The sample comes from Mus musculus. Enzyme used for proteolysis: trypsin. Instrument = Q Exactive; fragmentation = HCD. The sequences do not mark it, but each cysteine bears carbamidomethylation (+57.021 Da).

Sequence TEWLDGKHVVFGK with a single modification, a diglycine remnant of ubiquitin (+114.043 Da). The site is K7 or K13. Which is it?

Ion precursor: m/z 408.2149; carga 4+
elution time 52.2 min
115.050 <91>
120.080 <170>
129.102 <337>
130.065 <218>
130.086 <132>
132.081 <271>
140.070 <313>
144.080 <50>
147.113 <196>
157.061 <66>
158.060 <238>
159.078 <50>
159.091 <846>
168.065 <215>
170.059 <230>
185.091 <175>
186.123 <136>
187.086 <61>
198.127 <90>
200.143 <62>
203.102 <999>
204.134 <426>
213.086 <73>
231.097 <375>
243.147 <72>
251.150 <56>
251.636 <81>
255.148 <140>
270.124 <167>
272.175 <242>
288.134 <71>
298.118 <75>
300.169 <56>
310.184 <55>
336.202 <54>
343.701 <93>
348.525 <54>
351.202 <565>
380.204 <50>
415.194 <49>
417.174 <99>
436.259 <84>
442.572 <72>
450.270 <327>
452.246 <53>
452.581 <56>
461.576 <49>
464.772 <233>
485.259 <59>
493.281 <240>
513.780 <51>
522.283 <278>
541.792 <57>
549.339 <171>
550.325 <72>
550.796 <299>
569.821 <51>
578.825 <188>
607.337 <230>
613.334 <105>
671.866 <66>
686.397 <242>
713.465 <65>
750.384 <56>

The ion evidence from y2 at 204.134, y3 at 351.202 and y4 at 450.270 matches a modified K7 and not a modification on K13. K7 carries the modification: TEWLDGK(+114.04)HVVFGK.

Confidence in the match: 99%
Ions assigned: 120.080 [Imm-F]; 129.102 [y1-H2O]; 130.086 [y1-NH3]; 147.113 [y1]; 159.091 [Imm-W]; 186.123 [y2-H2O]; 203.102 [a2]; 204.134 [y2]; 213.086 [b2-H2O]; 231.097 [b2]; 272.175 [internal WL-CO]; 300.169 [internal WL]; 310.184 [y7 3+]; 336.202 [internal HVV]; 343.701 [y6 2+]; 351.202 [y3]; 380.204 [internal K(+114.04)H]; 415.194 [internal WLD]; 417.174 [b3]; 450.270 [y4]; 464.772 [y7 2+]; 493.281 [y8 2+]; 541.792 [y9-H2O 2+]; 549.339 [y5]; 550.796 [y9 2+]; 607.337 [y10 2+]; 686.397 [y6]